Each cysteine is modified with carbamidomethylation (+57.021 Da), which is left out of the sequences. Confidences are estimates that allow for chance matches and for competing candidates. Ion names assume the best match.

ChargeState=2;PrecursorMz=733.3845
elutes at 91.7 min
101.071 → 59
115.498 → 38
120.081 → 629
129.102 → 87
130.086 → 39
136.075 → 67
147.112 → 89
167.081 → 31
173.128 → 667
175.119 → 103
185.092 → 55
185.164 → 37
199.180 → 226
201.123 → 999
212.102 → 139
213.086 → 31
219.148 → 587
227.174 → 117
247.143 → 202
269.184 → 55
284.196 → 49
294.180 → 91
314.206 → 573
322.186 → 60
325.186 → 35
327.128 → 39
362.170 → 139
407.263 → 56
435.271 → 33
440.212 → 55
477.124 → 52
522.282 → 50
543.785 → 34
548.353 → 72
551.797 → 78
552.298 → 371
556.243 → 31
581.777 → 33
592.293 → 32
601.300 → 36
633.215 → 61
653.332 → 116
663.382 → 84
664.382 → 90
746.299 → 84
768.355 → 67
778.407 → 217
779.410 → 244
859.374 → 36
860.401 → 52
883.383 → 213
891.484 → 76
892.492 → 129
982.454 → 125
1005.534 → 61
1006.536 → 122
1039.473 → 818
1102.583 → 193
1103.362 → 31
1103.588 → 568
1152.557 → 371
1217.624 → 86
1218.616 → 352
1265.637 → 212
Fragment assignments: {"147.112": "y_1 +K", "294.180": "y_2 +F", "407.263": "y_3 +I", "653.332": "y_5 +MD", "768.355": "y_6 +D", "883.383": "y_7 +D", "982.454": "y_8 +V", "1039.473": "y_9 +G", "1152.557": "y_10 +L", "1265.637": "y_11 +L", "201.123": "b_2 +TV", "314.206": "b_3 +L", "129.102": "y_1-H2O", "130.086": "y_1-NH3", "173.128": "a_2", "199.180": "internal LL-CO", "227.174": "internal LL", "284.196": "internal LLG", "477.124": "internal DDMD", "120.081": "F immonium"}
What it could be:
  TVLLGVDDMDIFK - 0.99
PTMs: none
Calculated monoisotopic mass: 1464.7534 Da
Bond coverage: 10 of 12
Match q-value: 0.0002
Protein's organism: Marchantia polymorpha
Precursor neutral mass: 1464.754 Da
Residues whose order the peaks leave open: T1-V2, M9-D10

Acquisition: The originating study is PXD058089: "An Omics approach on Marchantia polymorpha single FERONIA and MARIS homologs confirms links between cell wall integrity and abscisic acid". The analysed material came from Marchantia polymorpha. Conditions of this sample: run type: fraction series; material: thallus with rhizoids; pooled conditions: Tak-1, Tak-2, Mpfer-1, Mpmri-1; extract: strong cation exchange fractionation; fraction: SCX fraction 6. Digest: trypsin. MS/MS on Q Exactive Plus, fragmentation by HCD.